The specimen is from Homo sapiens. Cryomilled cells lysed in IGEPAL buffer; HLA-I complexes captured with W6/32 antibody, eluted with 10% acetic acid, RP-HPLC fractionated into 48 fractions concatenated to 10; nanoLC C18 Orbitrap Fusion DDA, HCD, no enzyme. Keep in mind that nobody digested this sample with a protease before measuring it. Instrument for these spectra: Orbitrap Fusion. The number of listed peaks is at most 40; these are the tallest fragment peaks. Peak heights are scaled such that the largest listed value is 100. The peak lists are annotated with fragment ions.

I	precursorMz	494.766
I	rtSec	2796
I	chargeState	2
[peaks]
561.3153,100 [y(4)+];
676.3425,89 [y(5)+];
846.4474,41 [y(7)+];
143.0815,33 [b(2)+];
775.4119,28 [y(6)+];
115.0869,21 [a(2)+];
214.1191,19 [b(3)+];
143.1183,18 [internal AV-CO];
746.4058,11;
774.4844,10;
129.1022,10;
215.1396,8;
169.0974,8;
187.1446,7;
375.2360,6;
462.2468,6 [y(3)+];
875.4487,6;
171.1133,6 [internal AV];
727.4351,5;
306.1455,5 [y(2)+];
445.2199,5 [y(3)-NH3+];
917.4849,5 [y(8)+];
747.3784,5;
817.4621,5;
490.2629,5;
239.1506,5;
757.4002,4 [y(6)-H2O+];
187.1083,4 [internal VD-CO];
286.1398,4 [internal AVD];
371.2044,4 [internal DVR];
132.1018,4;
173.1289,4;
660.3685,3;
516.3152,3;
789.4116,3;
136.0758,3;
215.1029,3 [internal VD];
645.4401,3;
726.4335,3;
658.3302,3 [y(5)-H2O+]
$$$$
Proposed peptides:
1. AAAVDVRTW | 0.99
PTMs: none
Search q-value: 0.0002
Source protein: Disco-interacting protein 2 homolog C (DIP2C, Q9Y2E4)
Location: 1100-1108
Taxon: Homo sapiens
Measured neutral mass: 987.517 Da
Order taken from the database: T8-W9